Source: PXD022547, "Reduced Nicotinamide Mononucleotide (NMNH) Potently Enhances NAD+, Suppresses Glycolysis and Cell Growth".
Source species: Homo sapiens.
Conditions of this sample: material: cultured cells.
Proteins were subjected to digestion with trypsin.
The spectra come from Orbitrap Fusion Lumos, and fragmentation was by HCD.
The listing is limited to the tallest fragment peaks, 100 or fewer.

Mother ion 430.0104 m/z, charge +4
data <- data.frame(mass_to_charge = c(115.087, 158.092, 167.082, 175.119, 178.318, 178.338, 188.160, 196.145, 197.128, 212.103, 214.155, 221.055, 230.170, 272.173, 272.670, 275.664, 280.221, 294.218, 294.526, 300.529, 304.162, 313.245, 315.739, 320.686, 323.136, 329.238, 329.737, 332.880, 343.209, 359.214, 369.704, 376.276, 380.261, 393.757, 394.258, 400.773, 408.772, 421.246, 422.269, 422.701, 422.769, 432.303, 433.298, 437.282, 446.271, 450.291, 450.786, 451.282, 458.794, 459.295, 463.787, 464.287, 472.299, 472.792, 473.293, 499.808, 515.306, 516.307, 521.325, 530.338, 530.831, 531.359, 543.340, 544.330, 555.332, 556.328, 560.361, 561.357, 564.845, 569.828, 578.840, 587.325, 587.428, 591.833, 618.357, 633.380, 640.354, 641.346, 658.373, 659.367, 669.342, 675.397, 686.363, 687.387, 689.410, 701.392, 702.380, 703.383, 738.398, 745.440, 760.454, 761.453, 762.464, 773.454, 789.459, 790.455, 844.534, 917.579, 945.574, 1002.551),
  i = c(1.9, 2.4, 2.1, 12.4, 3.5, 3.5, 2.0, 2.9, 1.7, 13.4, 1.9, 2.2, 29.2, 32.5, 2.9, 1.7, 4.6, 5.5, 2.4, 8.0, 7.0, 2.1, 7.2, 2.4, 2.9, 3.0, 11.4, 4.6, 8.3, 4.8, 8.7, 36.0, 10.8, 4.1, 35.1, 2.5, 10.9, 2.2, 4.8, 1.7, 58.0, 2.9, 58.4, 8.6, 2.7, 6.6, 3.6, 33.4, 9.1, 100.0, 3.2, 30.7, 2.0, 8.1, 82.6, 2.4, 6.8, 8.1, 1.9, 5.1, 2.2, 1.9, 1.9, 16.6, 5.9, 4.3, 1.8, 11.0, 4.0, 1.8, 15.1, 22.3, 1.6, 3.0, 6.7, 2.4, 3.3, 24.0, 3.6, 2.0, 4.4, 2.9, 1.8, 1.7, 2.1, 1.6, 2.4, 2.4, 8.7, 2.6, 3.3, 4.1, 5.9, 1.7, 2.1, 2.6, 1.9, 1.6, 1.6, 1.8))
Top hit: [TMT6plex]-K[TMT6plex]AEGTPNQGK[TMT6plex]
Confidence: secure
Theoretical neutral mass: 1716.0139 Da | Mass error: -0.8 ppm | Share of listed intensity explained: 45% | Bonds covered: 9 of 9 | Taxon: Homo sapiens
Fragment assignments: b5++ 473.293 | y2 433.298 | b4++ 422.769 | y1 376.276 | b3++ 394.258 | b5-H2O++ 464.287 | tag ion 230.170 | y3-NH3 544.330 | b7++ 578.840 | internal PN 212.103 | b2++ 329.737 | y3 561.357 | b1++ 294.218 | y4-NH3 658.373 | y3-NH3++ 272.670 | y4 675.397 | b4 844.534 | a5 917.579 | b1 587.428 | b5 945.574